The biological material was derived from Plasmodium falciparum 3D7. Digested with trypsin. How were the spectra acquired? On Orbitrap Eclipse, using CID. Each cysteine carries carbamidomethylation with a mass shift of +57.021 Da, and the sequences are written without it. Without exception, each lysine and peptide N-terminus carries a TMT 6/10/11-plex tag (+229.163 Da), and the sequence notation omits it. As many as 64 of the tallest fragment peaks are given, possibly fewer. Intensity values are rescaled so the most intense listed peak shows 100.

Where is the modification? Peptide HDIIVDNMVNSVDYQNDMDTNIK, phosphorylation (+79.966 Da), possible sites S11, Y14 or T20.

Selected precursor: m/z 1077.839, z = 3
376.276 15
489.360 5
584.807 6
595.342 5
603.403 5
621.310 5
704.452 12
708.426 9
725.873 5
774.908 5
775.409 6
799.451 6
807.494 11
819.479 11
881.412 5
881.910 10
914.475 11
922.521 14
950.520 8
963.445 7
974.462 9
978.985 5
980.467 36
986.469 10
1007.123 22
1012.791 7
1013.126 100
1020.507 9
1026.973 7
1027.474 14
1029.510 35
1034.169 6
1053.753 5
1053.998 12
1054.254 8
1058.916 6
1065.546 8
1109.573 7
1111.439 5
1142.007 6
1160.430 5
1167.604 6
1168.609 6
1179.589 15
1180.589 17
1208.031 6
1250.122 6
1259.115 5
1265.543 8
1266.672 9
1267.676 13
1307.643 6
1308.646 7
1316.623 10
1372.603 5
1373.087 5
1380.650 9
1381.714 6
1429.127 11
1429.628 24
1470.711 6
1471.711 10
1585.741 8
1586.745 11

The modification sits at S11, so the peptide is HDIIVDNMVNS[Phospho]VDYQNDMDTNIK. Putting the modification on S11 matches b13++ at 881.412, y10+ at 1470.711 and y11+ at 1585.741; putting it on Y14 does not. With the modification on S11 there is a fit to y4+ at 704.452, y5+ at 819.479 and y8+ at 1179.589; with it on T20 there is not.

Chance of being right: 0.99
Marked peaks: 376.276 y1+; 489.360 y2+; 603.403 y3+; 704.452 y4+; 819.479 y5+; 950.520 y6+; 1065.546 y7+; 1179.589 y8+; 1307.643 y9+; 1470.711 y10+; 1585.741 y11+; 595.342 b3+; 708.426 b4+; 807.494 b5+; 922.521 b6+; 1167.604 b8+; 1266.672 b9+; 881.412 b13++; 1026.973 b15++; 774.908 b12-H3PO4++; 775.409 b12-H3PO4++ iso1; 881.910 b13++ iso1; 1027.474 b15++ iso1; 1168.609 b8+ iso1; 1180.589 y8+ iso1; 1267.676 b9+ iso1; 1308.646 y9+ iso1; 1471.711 y10+ iso1; 1586.745 y11+ iso1